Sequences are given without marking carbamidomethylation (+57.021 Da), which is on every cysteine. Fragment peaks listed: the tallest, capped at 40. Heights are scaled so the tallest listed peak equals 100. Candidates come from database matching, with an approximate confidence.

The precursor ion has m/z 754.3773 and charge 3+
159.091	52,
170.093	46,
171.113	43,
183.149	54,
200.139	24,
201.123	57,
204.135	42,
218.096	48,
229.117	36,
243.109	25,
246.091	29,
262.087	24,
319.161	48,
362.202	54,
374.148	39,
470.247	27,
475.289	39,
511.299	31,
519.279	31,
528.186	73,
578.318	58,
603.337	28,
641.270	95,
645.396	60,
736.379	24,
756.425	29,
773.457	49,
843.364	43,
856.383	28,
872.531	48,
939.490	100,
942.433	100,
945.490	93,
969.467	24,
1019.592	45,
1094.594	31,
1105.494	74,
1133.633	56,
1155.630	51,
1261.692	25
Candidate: YDAGDHLAVYPINDIELVDK as its M+1 isotope
Confidence: 90%
Molecular formula: C102H154N24O34; Theoretical neutral mass: 2259.1059 Da; Measured neutral mass: 2260.110 Da (M+1 peak)
Ion assignments: 578.318: y10++ | 603.337: y5 | 843.364: b8 | 942.433: b9 | 945.490: y8 | 1105.494: b10 | 1155.630: y10

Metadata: Source organism: Psylliodes chrysocephalus. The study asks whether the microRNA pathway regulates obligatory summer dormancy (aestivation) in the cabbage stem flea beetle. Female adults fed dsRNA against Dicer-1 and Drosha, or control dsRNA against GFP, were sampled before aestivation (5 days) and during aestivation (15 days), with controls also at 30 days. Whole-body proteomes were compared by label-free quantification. Protease for the digest: trypsin. Note that the data were acquired on Q Exactive with HCD fragmentation.